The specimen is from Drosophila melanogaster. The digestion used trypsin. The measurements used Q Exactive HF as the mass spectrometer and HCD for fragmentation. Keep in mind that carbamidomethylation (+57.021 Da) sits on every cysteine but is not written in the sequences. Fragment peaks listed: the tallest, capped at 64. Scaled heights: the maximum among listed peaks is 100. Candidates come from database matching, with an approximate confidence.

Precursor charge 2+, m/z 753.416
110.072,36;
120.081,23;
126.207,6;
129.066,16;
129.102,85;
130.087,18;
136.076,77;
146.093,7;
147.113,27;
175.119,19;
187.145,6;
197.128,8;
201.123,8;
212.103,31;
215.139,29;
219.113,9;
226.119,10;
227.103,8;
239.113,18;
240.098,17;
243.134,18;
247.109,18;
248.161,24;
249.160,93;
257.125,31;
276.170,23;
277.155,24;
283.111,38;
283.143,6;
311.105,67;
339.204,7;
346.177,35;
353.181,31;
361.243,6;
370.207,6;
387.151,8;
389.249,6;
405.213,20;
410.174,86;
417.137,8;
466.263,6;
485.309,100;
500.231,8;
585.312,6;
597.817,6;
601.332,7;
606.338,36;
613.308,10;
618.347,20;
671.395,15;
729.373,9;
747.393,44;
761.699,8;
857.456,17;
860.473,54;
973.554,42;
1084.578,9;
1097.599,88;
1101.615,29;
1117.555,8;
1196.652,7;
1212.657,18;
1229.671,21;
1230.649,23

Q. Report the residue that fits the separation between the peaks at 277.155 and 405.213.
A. The separation is 128.058, consistent with glutamine (Q) at residue mass 128.059.

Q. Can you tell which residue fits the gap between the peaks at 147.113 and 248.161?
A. Gap of 101.048 observed, consistent with residue mass 101.048 for threonine (T).

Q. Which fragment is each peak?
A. 147.11 (y1 +K), 248.16 (y2 +T), 361.24 (y3 +I), 618.35 (y5 +QE), 747.39 (y6 +E), 860.47 (y7 +I), 973.55 (y8 +L), 1101.62 (y9 +Q), 1229.67 (y10 +Q), 277.16 (b2 +YI), 405.21 (b3 +Q), 129.10 (y1-H2O), 130.09 (y1-NH3), 729.37 (y6-H2O), 1084.58 (y9-NH3), 1212.66 (y10-NH3), 606.34 (y10-H2O++), 249.16 (a2), 370.21 (int IQQ), 387.15 (int EQE), 500.23 (int IEQE), 136.08 (Imm-Y)

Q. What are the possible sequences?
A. YIQQLIEQEITK
Chance of being right: 99%